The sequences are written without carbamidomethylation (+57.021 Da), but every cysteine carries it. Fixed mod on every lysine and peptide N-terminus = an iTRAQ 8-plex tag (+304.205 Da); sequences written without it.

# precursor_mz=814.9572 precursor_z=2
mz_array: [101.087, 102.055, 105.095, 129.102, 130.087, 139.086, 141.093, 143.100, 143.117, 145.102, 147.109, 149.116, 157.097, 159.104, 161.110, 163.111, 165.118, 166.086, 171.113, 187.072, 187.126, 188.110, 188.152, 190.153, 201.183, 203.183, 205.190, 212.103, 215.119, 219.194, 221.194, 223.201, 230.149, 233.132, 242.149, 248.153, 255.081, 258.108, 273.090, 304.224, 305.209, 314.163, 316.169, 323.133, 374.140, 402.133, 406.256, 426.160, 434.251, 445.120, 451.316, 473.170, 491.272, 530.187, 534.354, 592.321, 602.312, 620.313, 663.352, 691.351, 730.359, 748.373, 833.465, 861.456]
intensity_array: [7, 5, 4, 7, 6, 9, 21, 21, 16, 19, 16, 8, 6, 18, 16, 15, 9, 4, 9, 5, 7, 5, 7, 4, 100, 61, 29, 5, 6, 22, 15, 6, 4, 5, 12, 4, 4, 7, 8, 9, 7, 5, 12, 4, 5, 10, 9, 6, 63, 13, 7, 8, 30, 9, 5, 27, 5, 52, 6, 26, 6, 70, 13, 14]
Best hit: EGEAGIAVM[Oxidation]K [0.99]
PTMs: oxidation on M9
Molecular formula: C56[13C]14H121N17[15N]2O22S
Share of listed intensity explained: 38%
Backbone bonds with an ion: 7 of 9
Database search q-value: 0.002
Assigned peaks: {"b5+": 748.373, "b1+": 434.251, "b3+": 620.313, "b2+": 491.272, "a3+": 592.321, "b4+": 691.351, "b6+": 861.456, "a6+": 833.465, "int AGI": 242.149, "a1+": 406.256, "int GEA": 258.108, "y1+": 451.316, "tag ion": 305.209, "a4+": 663.352, "b5-H2O+": 730.359, "immonium E": 102.055, "y2-CH4SO+": 534.354}

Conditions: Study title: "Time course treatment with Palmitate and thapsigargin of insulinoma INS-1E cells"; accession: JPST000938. Material from Rattus rattus was analysed. Sample conditions: material: INS-1E insulinoma cells; strain: INS-1E. Digestion: trypsin. Note that the data were acquired on LTQ Orbitrap Velos with HCD fragmentation.